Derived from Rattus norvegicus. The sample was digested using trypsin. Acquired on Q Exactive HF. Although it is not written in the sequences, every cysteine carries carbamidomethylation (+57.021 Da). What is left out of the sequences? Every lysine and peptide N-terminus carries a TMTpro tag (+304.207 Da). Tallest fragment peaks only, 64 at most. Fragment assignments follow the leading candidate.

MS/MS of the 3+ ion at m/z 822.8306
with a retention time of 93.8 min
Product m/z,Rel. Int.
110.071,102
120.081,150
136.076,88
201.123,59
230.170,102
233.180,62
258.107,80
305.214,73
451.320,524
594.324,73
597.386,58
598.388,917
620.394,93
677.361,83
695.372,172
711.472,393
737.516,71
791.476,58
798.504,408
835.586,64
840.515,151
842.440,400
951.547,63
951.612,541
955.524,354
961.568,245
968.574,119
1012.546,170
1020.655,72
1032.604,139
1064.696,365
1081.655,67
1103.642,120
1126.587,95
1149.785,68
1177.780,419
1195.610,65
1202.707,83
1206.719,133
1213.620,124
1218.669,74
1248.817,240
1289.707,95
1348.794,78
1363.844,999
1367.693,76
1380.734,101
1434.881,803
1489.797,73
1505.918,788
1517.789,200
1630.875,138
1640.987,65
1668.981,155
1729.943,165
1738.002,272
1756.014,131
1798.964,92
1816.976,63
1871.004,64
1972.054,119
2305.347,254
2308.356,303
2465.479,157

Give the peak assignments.
451.320 is y1; 598.388 is y2; 711.472 is y3; 798.504 is y4; 961.568 is y5; 1032.604 is y6; 1103.642 is y7; 1218.669 is y8; 1289.707 is y9; 737.516 is b1; 951.612 is b3; 1064.696 is b4; 1177.780 is b5; 1248.817 is b6; 1363.844 is b7; 1434.881 is b8; 1505.918 is b9; 1668.981 is b10; 1756.014 is b11; 1738.002 is b11-18; 1149.785 is a5; 1640.987 is a10; 201.123 is internal SI; 258.107 is internal ADA; 120.081 is Imm-F; 136.076 is Imm-Y; 305.214 is tag ion

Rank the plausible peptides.
KVDIIADAAYSIFK (firm)

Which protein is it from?
Hydroxysteroid dehydrogenase-like protein 2 (Hsdl2, Q4V8F9), residues 220 to 233 (other genes whose proteins hold it: 1).

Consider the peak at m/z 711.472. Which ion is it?
m/z 711.472 is labelled y3, which refers to the last 3 residues (IFK), charge 1+.

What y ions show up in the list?
y1, y2, y3, y4, y5, y6, y7, y8 and y9.

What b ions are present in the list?
b1, b3, b4, b5, b6, b7, b8, b9, b10 and b11.